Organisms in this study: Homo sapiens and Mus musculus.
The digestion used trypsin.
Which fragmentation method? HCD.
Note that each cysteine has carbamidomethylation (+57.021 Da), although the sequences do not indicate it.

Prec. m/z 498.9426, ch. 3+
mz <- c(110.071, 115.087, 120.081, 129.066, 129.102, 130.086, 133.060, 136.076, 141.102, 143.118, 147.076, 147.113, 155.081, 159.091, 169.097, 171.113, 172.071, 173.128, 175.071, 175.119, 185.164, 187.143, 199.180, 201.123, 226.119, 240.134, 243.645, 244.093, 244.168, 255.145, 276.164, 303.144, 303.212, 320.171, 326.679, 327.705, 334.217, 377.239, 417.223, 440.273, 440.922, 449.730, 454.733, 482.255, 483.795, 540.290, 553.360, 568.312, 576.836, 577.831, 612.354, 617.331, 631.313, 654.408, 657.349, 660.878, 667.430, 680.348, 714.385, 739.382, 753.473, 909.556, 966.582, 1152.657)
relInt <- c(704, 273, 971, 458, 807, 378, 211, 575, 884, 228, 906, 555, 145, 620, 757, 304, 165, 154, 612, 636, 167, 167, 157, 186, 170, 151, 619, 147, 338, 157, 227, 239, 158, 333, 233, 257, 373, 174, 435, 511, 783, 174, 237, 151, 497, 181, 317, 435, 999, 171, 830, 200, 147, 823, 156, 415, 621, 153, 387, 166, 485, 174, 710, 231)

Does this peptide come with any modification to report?
No, none to report.

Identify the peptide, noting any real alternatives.
1. SSPAWGGVVTLHRK	0.99

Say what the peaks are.
y1 147.113 | y2 303.212 | y3 440.273 | y4 553.360 | y5 654.408 | y5(2+) 327.705 | y6 753.473 | y6(2+) 377.239 | y8 909.556 | y9 966.582 | y9(2+) 483.795 | y10 1152.657 | y10(2+) 576.836 | y11(2+) 612.354 | y12(2+) 660.878 | y12(3+) 440.922 | b2 175.071 | y1-H2O 129.102 | y1-NH3 130.086 | a2 147.076 | internal-PA-CO 141.102 | internal-PA 169.097 | internal-VT-CO 173.128 | internal-VT 201.123 | imm. H 110.071 | imm. W 159.091